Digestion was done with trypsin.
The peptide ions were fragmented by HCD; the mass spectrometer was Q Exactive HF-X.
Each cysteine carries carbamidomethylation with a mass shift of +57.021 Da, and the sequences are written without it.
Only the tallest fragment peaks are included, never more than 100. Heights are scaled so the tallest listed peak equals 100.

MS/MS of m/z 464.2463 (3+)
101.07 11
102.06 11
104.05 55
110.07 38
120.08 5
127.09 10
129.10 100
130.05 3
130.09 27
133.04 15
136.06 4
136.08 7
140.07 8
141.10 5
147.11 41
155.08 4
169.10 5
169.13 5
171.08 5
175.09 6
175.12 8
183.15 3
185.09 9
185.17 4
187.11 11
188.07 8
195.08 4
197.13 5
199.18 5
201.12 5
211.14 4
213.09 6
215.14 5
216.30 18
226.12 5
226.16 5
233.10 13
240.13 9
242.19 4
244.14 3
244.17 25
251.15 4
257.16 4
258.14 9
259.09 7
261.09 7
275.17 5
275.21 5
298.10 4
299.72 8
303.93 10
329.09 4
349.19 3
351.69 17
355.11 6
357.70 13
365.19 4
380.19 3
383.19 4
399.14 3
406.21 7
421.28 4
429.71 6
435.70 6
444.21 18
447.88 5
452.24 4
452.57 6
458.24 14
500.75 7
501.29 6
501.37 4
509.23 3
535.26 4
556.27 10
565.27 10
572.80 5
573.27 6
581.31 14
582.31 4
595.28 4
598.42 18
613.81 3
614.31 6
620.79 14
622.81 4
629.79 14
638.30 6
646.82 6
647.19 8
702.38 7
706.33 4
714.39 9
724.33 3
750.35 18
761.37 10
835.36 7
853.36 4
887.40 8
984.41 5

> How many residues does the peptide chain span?
A total of 11 residues.

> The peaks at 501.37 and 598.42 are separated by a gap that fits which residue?
They sit 97.05 apart, and that matches proline (P) (residue mass 97.05).

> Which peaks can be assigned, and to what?
147.11 = y1 | 275.21 = y2 | 501.37 = y4 | 598.42 = y5 | 299.72 = y5 2+ | 421.28 = y7 2+ | 501.29 = y8 2+ | 581.31 = y9 2+ | 622.81 = b10 2+ | 129.10 = y1-H2O | 130.09 = y1-NH3 | 572.80 = y9-NH3 2+ | 213.09 = b2-NH3 | 647.19 = b5-H2O | 613.81 = b10-H2O 2+ | 614.31 = b10-NH3 2+ | 101.07 = a1 | 458.24 = prec-H2O 3+ | 133.04 = imm(C(cam))

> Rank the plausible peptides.
QTCCDKPLLKK [99%]

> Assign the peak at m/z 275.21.
The ion at m/z 275.21 is y2, corresponding to the last 2 residues (KK), charge 1+.

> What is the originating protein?
Albumin (Alb, P07724), residues 300 to 310.